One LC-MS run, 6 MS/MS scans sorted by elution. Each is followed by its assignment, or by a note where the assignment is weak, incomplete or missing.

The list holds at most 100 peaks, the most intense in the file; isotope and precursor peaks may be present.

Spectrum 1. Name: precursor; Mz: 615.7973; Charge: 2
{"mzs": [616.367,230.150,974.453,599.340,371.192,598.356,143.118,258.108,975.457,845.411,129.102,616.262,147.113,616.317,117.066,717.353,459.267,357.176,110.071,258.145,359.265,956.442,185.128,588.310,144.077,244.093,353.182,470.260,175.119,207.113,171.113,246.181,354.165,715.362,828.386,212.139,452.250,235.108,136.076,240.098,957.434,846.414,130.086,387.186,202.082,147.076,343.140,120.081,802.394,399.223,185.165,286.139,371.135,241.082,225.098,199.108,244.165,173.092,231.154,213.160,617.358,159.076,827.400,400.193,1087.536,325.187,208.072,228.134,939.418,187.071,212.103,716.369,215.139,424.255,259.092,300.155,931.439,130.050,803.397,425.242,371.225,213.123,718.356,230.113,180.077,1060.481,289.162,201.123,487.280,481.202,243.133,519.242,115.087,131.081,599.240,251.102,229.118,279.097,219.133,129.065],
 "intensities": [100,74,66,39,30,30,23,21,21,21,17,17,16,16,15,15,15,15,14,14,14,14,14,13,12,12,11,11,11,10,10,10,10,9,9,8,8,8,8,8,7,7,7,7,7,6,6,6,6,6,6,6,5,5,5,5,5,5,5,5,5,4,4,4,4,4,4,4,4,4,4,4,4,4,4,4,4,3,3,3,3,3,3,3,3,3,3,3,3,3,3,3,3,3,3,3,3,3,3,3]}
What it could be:
1. GLEESPVQEDK, 0.80
What each peak is:
129.102 y1-H2O
130.086 y1-NH3
143.118 a2
147.113 y1
171.113 b2
300.155 b3
519.242 y4
715.362 y6
716.369 y6 isotope
802.394 y7
803.397 y7 isotope
931.439 y8
1060.481 y9

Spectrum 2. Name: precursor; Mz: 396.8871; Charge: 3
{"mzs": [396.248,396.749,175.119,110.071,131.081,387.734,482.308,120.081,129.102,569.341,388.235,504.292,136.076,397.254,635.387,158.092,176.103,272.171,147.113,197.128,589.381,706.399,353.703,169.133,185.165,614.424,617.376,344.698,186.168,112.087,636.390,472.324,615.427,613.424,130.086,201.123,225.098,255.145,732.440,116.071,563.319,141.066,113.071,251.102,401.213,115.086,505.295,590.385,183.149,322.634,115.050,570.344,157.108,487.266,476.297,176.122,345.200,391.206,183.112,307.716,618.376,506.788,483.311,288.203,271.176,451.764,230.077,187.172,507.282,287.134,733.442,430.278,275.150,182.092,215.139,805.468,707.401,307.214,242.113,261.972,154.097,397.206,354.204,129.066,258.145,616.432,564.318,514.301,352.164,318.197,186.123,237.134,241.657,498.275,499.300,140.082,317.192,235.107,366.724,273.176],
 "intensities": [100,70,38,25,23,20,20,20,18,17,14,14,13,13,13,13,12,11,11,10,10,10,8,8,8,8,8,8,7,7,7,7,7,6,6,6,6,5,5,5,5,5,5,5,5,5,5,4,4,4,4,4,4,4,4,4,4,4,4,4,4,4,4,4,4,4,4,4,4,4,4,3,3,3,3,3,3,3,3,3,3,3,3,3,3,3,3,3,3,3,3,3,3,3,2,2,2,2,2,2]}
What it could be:
1. (+57.02)-TQPVHSPLPR, 0.90
What each peak is:
110.071 H immonium
112.087 R-NH3 immonium
131.081 a1
157.108 y1-H2O
158.092 y1-NH3
175.119 y1
176.122 y1 isotope
241.657 y4 2+
255.145 y2-NH3
272.171 y2
273.176 y2 isotope
287.134 b2
344.698 y6-H2O 2+
345.200 y6-H2O 2+ isotope
353.703 y6 2+
354.204 y6 2+ isotope
451.764 y8 2+
482.308 y4
483.311 y4 isotope
506.788 y9-H2O 2+
507.282 y9-NH3 2+
569.341 y5
570.344 y5 isotope
706.399 y6
707.401 y6 isotope
805.468 y7

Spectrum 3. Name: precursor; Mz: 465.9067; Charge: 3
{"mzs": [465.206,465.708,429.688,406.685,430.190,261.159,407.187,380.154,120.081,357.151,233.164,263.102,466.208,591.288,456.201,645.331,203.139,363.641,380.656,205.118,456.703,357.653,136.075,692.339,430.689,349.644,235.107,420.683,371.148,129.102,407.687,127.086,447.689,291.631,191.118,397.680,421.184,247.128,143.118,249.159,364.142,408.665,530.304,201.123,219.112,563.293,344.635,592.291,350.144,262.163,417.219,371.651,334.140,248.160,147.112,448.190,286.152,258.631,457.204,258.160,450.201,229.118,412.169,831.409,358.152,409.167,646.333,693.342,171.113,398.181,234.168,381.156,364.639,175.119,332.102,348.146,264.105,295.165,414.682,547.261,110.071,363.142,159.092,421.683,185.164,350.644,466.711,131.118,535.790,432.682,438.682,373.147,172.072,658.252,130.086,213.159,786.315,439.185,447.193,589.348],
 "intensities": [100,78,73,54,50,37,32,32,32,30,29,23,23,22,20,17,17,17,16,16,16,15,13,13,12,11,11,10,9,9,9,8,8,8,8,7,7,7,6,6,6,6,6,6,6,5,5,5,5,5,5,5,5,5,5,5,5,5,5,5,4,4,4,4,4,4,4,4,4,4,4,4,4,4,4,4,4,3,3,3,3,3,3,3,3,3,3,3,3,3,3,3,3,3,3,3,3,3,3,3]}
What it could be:
1. REFTGLGNC(+57.02)ITK, 0.90
What each peak is:
120.081 F immonium
129.102 y1-H2O
130.086 y1-NH3
147.112 y1
248.160 y2
258.160 a2
258.631 b4-H2O 2+
286.152 b2
563.293 a5
591.288 b5
592.291 b5 isotope
692.339 y6
693.342 y6 isotope

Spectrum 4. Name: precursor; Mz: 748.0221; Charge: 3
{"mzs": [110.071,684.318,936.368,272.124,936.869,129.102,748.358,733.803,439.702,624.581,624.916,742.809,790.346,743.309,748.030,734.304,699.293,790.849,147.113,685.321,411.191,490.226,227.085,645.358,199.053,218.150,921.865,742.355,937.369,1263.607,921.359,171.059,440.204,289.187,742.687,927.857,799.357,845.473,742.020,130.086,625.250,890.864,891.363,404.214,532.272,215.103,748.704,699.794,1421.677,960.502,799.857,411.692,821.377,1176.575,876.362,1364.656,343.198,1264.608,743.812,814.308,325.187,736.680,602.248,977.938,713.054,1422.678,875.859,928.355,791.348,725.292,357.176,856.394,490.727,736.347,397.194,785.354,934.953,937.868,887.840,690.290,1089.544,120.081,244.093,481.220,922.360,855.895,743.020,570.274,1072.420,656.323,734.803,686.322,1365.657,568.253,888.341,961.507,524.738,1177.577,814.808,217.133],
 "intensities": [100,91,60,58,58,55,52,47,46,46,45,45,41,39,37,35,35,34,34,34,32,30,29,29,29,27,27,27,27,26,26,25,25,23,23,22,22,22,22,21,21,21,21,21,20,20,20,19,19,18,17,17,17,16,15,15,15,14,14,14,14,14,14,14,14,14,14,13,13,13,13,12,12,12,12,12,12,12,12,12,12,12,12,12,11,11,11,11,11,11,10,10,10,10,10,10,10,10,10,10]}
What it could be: no peptide assigned

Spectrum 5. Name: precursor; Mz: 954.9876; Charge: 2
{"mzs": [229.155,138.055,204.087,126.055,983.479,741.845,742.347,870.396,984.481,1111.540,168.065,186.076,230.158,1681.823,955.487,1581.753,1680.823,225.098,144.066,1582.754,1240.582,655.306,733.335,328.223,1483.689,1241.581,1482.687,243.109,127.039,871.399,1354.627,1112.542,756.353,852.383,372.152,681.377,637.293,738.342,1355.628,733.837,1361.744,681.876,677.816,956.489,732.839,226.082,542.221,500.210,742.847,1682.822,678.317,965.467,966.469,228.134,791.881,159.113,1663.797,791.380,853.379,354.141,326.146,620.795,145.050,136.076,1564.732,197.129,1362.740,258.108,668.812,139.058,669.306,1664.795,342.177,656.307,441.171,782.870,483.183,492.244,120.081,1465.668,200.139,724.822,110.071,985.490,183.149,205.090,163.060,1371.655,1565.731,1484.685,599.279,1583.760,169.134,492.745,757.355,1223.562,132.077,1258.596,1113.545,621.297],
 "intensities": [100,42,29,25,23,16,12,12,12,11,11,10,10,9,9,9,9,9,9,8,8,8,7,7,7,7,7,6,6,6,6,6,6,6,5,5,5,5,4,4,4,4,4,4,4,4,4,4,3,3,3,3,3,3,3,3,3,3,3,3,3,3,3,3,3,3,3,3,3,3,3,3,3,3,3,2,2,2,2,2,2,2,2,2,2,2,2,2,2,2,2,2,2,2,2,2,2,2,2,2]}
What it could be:
1. SHTDTLTNIQENQVVPL, 0.99
What each peak is:
110.071 H immonium
169.134 VP-CO internal
197.129 VP internal
200.139 NI-CO internal
225.098 b2
228.134 NI internal
229.155 y2
230.158 y2 isotope
243.109 NQ internal
258.108 QE internal
326.146 b3
328.223 y3
342.177 NQV internal
354.141 HTD internal
372.152 QEN internal
441.171 b4
492.244 b9 2+
492.745 b9 2+ isotope
500.210 QENQ internal
542.221 b5
620.795 b11 2+
621.297 b11 2+ isotope
637.293 b6-H2O
655.306 b6
656.307 b6 isotope
668.812 b12-H2O 2+
677.816 b12 2+
678.317 b12 2+ isotope
732.839 b13-H2O 2+
733.335 b13-NH3 2+
733.837 b13-NH3 2+ isotope
738.342 b7-H2O
741.845 b13 2+
742.347 b13 2+ isotope
742.847 b13 2+ 2nd isotope
756.353 b7
757.355 b7 isotope
782.870 b14-NH3 2+
791.380 b14 2+
791.881 b14 2+ isotope
852.383 b8-H2O
853.379 b8-H2O isotope
870.396 b8
871.399 b8 isotope
955.487 a9
956.489 a9 isotope
965.467 b9-H2O
966.469 b9-H2O isotope
983.479 b9
984.481 b9 isotope
985.490 b9 2nd isotope
1111.540 b10
1112.542 b10 isotope
1113.545 b10 2nd isotope
1223.562 b11-NH3
1240.582 b11
1241.581 b11 isotope
1354.627 b12
1355.628 b12 isotope
1465.668 b13-NH3
1482.687 b13
1483.689 b13 isotope
1484.685 b13 2nd isotope
1564.732 b14-NH3
1565.731 b14-NH3 isotope
1581.753 b14
1582.754 b14 isotope
1583.760 b14 2nd isotope
1663.797 b15-NH3
1664.795 b15-NH3 isotope
1680.823 b15
1681.823 b15 isotope
1682.822 b15 2nd isotope

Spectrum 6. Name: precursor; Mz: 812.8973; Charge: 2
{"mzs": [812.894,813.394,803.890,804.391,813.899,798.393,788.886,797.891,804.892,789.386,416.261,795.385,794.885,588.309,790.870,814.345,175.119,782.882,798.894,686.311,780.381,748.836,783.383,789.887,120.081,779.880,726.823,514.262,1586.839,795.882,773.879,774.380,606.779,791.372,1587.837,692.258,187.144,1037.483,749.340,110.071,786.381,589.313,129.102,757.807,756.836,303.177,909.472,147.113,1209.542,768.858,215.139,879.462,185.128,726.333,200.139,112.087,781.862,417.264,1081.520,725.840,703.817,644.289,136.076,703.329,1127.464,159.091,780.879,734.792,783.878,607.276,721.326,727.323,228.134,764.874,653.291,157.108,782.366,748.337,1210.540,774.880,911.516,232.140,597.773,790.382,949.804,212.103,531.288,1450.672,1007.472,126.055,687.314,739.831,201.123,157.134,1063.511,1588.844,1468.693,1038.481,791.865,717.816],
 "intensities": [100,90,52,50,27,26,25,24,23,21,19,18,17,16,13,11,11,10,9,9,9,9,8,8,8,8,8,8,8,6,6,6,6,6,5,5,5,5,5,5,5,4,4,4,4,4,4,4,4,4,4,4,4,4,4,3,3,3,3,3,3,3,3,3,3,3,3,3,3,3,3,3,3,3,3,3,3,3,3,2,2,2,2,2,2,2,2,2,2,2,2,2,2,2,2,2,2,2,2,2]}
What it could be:
1. LAVEALSSLDGDLAGR + a calcium ion in place of two protons (+37.947 Da) (site open), 0.90
What each peak is:
112.087 R-NH3 immonium
157.108 y1-H2O
157.134 a2
175.119 y1
185.128 b2
232.140 y2
303.177 y3
416.261 y4
417.264 y4 isotope
514.262 y5-NH3
531.288 y5
588.309 y6
589.313 y6 isotope
686.311 y7-NH3
687.314 y7-NH3 isotope
803.890 precursor-H2O 2+
804.391 precursor-H2O 2+ isotope
804.892 precursor-H2O 2+ 2nd isotope
812.894 precursor 2+
813.394 precursor 2+ isotope
813.899 precursor 2+ 2nd isotope
1037.483 b10
1038.481 b10 isotope
1450.672 b15

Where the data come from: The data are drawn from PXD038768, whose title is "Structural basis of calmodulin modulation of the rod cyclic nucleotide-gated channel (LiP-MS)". The sample is from Bos taurus. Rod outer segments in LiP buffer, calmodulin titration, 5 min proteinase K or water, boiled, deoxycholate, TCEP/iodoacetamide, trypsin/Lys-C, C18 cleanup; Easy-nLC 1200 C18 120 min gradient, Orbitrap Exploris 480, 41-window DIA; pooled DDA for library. Sample details: material: rod outer segment membranes. The enzyme used for digestion was trypsin. The fragmentation method was HCD, and the measurements were made on Orbitrap Exploris 480.